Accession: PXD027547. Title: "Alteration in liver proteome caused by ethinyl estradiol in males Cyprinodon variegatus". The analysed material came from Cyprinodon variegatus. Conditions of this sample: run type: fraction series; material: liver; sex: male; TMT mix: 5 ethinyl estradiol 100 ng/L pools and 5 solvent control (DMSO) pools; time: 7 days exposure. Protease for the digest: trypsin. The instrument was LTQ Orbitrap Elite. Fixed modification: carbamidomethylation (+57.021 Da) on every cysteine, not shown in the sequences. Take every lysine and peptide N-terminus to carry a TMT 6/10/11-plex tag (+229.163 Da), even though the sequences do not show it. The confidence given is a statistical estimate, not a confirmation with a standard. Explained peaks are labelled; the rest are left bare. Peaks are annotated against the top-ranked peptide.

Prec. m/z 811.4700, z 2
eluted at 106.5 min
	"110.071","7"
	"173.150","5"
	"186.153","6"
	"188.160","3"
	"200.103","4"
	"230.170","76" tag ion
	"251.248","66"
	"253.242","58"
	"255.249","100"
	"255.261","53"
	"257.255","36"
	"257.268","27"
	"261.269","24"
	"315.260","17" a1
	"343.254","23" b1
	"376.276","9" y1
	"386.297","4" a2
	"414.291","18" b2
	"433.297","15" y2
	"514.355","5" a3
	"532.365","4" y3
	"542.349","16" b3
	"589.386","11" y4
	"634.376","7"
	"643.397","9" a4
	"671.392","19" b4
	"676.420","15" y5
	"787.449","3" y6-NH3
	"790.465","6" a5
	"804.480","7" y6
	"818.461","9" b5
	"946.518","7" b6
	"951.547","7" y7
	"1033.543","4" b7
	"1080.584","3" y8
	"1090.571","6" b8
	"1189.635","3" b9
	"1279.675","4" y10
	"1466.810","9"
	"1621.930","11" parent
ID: LAQEFQSGVGK (99%)
Elemental formula: C67[13C]8H122N16[15N]2O21 | Monoisotopic mass: 1620.9241 Da | Intensity explained: 44% | Bond coverage: 10 of 10 | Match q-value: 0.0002 | Observed mass: 1620.925 Da